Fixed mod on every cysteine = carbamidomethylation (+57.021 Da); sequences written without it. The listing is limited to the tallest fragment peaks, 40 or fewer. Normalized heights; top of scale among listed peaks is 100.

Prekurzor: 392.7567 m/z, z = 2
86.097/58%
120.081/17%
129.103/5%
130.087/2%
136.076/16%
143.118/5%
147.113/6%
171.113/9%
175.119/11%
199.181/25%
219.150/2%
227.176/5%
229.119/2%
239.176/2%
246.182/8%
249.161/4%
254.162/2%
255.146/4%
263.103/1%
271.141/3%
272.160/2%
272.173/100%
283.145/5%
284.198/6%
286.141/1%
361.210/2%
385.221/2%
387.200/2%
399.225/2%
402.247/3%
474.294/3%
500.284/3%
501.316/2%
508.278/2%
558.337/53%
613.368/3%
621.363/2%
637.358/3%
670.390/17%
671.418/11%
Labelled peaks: 175.119 [y1+], 402.247 [y3+], 501.316 [y4+], 558.337 [y5+], 671.418 [y6+], 227.176 [b2+], 284.198 [b3+], 385.221 [y3-NH3+], 199.181 [a2+], 271.141 [GVN internal], 86.097 [imm L/I]
Sequences that fit:
  LLGVNIR (very strong, 98%)
Theoretical neutral mass: 783.4967 Da; Share of listed intensity explained: 44%; Backbone bonds with an ion: 5 of 6; Neutral mass: 783.499 Da
Probably co-isolated: IGLLDPR [z=2] - 171.113 [b2+], 272.173 [y2+], 387.200 [y3+], 500.284 [y4+], 613.368 [y5+], 670.390 [y6+]

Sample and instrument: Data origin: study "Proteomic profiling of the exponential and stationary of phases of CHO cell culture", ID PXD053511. Sample: Cricetulus griseus. Cells treated briefly with cycloheximide, pelleted, RIPA lysis with sonication, semi-automated SP3 tryptic digestion; nano-LC C18 (50 cm PepMap) 140 min gradient, Orbitrap Eclipse positive-mode DDA with HCD, Orbitrap MS2. Sample details: strain: CHO-K1GS (non-antibody producing); material: cell pellet; medium: CD FortiCHO with 4 mM L-glutamine; treatment: cycloheximide before harvest; dose: 100 µg/ml for 5 min; time: 96 h (exponential phase). The proteins were cleaved with trypsin. Fragment spectra were generated by HCD and measured on Orbitrap Eclipse.